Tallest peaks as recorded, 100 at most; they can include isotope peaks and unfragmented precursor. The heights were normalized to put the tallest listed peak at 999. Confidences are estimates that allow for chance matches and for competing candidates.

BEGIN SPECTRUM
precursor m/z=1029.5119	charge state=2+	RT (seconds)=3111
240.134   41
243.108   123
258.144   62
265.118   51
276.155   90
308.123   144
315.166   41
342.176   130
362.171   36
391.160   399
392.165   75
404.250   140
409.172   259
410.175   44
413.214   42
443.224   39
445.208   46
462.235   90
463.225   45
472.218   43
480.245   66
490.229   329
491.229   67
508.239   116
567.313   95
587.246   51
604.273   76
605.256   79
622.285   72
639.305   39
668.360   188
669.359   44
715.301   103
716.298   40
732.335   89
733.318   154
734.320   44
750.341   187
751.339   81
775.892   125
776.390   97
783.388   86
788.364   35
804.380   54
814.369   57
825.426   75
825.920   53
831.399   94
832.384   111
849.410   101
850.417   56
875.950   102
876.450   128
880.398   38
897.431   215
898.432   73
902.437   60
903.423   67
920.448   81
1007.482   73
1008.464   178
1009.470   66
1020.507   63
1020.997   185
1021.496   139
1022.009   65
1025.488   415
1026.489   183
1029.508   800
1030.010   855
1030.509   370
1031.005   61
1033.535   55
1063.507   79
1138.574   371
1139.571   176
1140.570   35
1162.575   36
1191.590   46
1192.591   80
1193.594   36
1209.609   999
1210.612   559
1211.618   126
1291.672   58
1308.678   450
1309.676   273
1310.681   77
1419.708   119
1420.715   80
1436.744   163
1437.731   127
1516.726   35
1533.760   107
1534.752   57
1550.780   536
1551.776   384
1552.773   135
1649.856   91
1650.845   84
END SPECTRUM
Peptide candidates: {"SGYTVNQVAIQNDTYKEK": 0.99}
Modifications: none
Elemental formula: C89H140N24O32
Precursor mass error: +1.3 ppm
Observed mass: 2057.009 Da
Peak annotations: y10 at 1209.609, precursor^2+ M+1 at 1030.010, precursor^2+ at 1029.508, y10 M+1 at 1210.612, y13 at 1550.780, y11 at 1308.678, y8 at 1025.488, b4-18 at 391.160, y13 M+1 at 1551.776, y9 at 1138.574, precursor^2+ M+2 at 1030.509, b5-18 at 490.229, y11 M+1 at 1309.676, b4 at 409.172, y7 at 897.431, y5 at 668.360, b7 at 750.341, precursor-17^2+ at 1020.997, y8 M+1 at 1026.489, y8-17 at 1008.464, y9 M+1 at 1139.571, y12 at 1436.744, b7-17 at 733.318, b3 at 308.123, y3 at 404.250, precursor-17^2+ M+1 at 1021.496, y13 M+2 at 1552.773, int(VNQ) at 342.176, y15^2+ M+1 at 876.450, y10 M+2 at 1211.618, y13^2+ at 775.892, int(NQ) at 243.108, y12-17 at 1419.708, b5 at 508.239, b8-17 at 832.384, y13-17 at 1533.760, y15^2+ at 875.950, b8 at 849.410, y13^2+ M+1 at 776.390, y4 at 567.313, b8-18 at 831.399, y14 at 1649.856, y2 at 276.155, b7-18 at 732.335, y6 at 783.388, y14 M+1 at 1650.845, b7 M+1 at 751.339, b9 at 920.448, y10-17 at 1192.591, y12-17 M+1 at 1420.715, b6-17 at 605.256, y11 M+2 at 1310.681, b6-18 at 604.273, y14^2+ at 825.426, b4-18 M+1 at 392.165, y7 M+1 at 898.432, y8-18 at 1007.482, b6 at 622.285, b5-18 M+1 at 491.229, b9-17 at 903.423, y8-17 M+1 at 1009.470, a5 at 480.245, precursor-18^2+ at 1020.507, y2-18 at 258.144, precursor^2+ M+3 at 1031.005, b9-18 at 902.437, y13-17 M+1 at 1534.752, b8 M+1 at 850.417, b10 at 1033.535, y14^2+ M+1 at 825.920, int(YT) at 265.118, y10-18 at 1191.590, b7-17 M+1 at 734.320, b4 M+1 at 410.175, y5 M+1 at 669.359, int(NQVA) at 413.214, int(TVN) at 315.166, int(TVNQ) at 443.224, y7-17 at 880.398, y10-17 M+1 at 1193.594, y9 M+2 at 1140.570

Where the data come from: Enzyme: trypsin.